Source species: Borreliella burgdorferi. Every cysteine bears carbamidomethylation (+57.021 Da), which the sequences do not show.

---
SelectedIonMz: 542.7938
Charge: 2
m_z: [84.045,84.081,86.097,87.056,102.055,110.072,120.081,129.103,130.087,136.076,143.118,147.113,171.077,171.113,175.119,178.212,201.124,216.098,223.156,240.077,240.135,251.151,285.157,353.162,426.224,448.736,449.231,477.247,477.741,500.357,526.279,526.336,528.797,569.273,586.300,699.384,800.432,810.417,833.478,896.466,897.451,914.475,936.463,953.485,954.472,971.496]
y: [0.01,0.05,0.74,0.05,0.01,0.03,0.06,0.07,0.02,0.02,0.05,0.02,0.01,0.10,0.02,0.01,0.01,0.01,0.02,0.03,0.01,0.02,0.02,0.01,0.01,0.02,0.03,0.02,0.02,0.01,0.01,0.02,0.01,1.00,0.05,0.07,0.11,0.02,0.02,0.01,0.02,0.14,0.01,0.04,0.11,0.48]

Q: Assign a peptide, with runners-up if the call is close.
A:
1) IGNIS[+79.9663]KLFL, 0.98

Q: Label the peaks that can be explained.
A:
84.081	imm. K-NH3
86.097	imm. L/I
87.056	imm. N
120.081	imm. F
143.118	a2+
171.113	b2+
285.157	b3+
448.736	y7-H2O++
449.231	y7-NH3++
477.247	b8++
477.741	y8-NH3++
800.432	y6+
896.466	y7-H2O+
897.451	y7-NH3+
914.475	y7+
936.463	b8-NH3+
953.485	b8+
954.472	y8-NH3+
971.496	y8+

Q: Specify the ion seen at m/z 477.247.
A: The peak at m/z 477.247 is the ion b8++, which here means the first 8 residues (IGNISKLF), charge 2+.

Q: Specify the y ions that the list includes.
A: y6, y7 and y8.